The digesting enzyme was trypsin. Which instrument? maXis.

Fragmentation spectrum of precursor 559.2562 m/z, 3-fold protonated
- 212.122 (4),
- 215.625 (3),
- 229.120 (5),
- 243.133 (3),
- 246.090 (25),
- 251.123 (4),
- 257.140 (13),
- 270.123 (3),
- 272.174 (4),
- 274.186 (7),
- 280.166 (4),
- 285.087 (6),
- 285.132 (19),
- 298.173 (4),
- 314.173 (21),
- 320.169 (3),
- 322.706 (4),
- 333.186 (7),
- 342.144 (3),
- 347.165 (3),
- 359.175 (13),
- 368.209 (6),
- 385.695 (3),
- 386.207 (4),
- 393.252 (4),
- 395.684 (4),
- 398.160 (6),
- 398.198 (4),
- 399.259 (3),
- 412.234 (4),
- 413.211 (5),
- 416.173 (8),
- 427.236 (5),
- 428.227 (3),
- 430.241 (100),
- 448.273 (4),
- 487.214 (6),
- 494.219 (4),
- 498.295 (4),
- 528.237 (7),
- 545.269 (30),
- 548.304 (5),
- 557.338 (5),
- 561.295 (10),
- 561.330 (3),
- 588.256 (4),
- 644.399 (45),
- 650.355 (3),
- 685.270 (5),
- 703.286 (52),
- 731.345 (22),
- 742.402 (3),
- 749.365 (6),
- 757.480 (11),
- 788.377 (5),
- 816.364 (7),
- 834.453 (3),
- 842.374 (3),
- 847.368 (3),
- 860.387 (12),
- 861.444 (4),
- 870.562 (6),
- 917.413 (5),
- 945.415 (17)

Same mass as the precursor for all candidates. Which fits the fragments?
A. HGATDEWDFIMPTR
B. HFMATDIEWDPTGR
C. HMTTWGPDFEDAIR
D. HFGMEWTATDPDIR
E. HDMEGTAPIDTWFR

Answer B: HFMATDIEWDPTGR.

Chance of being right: 99%
Assigned peaks:
215.625: y4++
229.120: int DI
243.133: int IE
257.140: a2+
285.132: b2+
333.186: y3+
398.160: b3-H2O+
412.234: y4-H2O+
413.211: y4-NH3+
416.173: b3+
430.241: y4+
487.214: b4+
528.237: y5-NH3+
545.269: y5+
588.256: b5+
685.270: b6-H2O+
703.286: b6+
731.345: y6+
788.377: a7+
816.364: b7+
842.374: y7-H2O+
860.387: y7+
917.413: a8+
945.415: b8+